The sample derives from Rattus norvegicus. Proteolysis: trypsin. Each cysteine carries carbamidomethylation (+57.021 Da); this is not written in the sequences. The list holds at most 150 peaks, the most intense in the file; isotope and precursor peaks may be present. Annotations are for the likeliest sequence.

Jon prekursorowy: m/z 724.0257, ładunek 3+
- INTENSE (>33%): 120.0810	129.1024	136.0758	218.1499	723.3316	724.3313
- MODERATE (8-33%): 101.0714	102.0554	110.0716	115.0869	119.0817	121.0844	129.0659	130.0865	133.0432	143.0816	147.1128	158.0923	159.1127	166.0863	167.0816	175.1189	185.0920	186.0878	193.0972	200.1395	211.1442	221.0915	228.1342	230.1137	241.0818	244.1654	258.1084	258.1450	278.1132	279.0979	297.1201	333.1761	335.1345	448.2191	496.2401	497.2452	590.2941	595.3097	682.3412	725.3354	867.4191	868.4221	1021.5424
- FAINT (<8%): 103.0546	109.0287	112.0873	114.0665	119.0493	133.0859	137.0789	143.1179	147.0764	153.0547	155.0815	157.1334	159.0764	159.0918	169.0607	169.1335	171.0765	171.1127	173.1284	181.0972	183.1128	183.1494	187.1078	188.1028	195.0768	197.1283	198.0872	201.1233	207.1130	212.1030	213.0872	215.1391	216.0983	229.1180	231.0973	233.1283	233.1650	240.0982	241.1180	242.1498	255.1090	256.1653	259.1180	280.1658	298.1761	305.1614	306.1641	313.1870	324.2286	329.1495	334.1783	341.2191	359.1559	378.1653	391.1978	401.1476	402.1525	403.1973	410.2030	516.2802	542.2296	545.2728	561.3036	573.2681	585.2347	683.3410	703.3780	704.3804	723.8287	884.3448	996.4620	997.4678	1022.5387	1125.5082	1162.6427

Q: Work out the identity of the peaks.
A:
  147.1128 y(1)
  218.1499 y(2)
  333.1761 y(3)
  496.2401 y(4)
  595.3097 y(5)
  682.3412 y(6)
  867.4191 y(8)
  996.4620 y(9)
  1125.5082 y(10)
  143.0816 b(2)
  256.1653 b(3)
  313.1870 b(4)
  590.2941 b(6)
  703.3780 b(7)
  129.1024 y(1)-H2O
  130.0865 y(1)-NH3
  200.1395 y(2)-H2O
  201.1233 y(2)-NH3
  573.2681 b(6)-NH3
  115.0869 a(2)
  242.1498 internal-ALG
  334.1783 internal-LGY
  335.1345 internal-GYN
  341.2191 internal-NIL
  359.1559 internal-TQE
  378.1653 internal-VYD
  391.1978 internal-YNI
  448.2191 internal-LGYN
  101.0714 Imm-Q
  102.0554 Imm-E
  136.0758 Imm-Y
  137.0789 Imm-Y isotope
  497.2452 y(4) isotope
  683.3410 y(6) isotope
  704.3804 b(7) isotope
  868.4221 y(8) isotope
  997.4678 y(9) isotope

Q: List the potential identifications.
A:
* AALGYNILTQEEGQSVYDAK - 99%

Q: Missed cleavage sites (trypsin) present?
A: No missed sites.

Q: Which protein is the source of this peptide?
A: Complement C8 alpha chain (C8a, D3ZWD6), residues 152 to 171.

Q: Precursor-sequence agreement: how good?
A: Theory gives m/z 724.0269; the error is then -1.7 ppm.